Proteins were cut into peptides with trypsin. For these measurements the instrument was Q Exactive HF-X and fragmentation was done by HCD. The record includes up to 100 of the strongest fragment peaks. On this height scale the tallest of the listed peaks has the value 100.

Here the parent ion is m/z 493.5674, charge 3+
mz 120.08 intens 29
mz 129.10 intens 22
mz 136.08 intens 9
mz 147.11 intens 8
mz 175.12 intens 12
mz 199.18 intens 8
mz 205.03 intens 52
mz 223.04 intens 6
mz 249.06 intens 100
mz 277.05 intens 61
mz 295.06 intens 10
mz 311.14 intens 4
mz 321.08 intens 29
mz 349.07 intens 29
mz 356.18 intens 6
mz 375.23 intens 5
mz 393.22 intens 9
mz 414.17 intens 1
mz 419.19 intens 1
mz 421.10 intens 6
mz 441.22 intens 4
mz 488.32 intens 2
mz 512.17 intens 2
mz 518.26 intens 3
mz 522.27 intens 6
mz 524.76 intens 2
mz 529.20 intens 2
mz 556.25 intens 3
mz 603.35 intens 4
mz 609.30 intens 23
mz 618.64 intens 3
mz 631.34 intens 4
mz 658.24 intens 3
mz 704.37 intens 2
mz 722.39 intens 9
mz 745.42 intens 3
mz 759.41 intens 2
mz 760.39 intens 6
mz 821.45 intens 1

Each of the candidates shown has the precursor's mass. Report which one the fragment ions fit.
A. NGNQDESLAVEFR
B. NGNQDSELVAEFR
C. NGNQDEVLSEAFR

Best fit: C
Number of matched b and y ions: 5 for A, 4 for B and 9 for C.

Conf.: very strong
Ion assignments:
| m/z | ion |
|---|---|
| 120.08 | F immonium |
| 175.12 | y1 |
| 393.22 | y3 |
| 414.17 | b4 |
| 512.17 | b5-NH3 |
| 522.27 | y4 |
| 529.20 | b5 |
| 609.30 | y5 |
| 658.24 | b6 |
| 704.37 | y6-H2O |
| 722.39 | y6 |
| 821.45 | y7 |